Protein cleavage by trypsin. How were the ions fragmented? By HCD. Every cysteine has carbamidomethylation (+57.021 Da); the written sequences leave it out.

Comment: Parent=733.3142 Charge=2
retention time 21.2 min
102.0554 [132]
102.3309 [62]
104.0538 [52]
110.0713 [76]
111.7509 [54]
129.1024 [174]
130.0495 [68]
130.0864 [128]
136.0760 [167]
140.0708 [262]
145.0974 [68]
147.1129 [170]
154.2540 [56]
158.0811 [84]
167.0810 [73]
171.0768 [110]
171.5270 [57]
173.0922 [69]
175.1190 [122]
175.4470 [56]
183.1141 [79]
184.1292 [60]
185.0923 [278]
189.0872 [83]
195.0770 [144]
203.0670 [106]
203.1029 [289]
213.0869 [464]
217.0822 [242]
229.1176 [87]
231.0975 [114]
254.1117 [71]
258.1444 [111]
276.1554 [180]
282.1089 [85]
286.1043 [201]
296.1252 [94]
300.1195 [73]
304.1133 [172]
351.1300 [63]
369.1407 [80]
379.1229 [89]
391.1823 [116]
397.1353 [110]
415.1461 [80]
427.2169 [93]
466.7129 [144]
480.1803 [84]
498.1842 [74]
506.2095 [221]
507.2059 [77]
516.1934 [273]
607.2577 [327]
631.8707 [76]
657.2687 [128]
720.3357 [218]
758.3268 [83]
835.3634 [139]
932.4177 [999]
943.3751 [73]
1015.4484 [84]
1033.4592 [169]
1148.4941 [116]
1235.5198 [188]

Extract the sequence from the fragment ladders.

A precursor at m/z 733.3142 with charge 2+ means a neutral mass of 1464.614 Da.

Series: y; read from: C-terminus; start: water plus a proton (19.018):
y1 147.1129: +128.0951 = K
y2 276.1554: +129.0425 = E
y3 391.1823: +115.0269 = D
y4 506.2095: +115.0272 = D
y5 607.2577: +101.0482 = T
y6 720.3357: +113.0780 = L/I
y7 835.3634: +115.0277 = D
y8 932.4177: +97.0543 = P
y9 1033.4592: +101.0415 = T
y10 1148.4941: +115.0349 = D
y11 1235.5198: +87.0257 = S
From the last y ion to the whole peptide (MH+): 230.10 = a gap, perhaps E + T, or M + V

Sequence with mass gaps: [230.10]SDTPDLTDDEK. L is written for L/I.

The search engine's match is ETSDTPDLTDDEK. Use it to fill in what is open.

230.10: ET, 230.090 by calculation
Peptide mass: 1464.610 Da (calculated).

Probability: 99%
Assigned peaks: 102.0554 a1+, 129.1024 y1-H2O+, 130.0864 y1-NH3+, 147.1129 y1+, 171.0768 int TS-H2O, 189.0872 int TS, 203.0670 int SD, 203.1029 a2+, 213.0869 b2-H2O+, 217.0822 int DT, 229.1176 int DL, 231.0975 b2+, 258.1444 y2-H2O+, 276.1554 y2+, 286.1043 int TSD-H2O, 300.1195 b3-H2O+, 304.1133 int TSD, 391.1823 y3+, 415.1461 b4-H2O+, 427.2169 int TPDL, 466.7129 y8++, 506.2095 y4+, 516.1934 b5-H2O+, 607.2577 y5+, 657.2687 int PDLTDD, 720.3357 y6+, 835.3634 y7+, 932.4177 y8+, 1015.4484 y9-H2O+, 1033.4592 y9+, 1148.4941 y10+, 1235.5198 y11+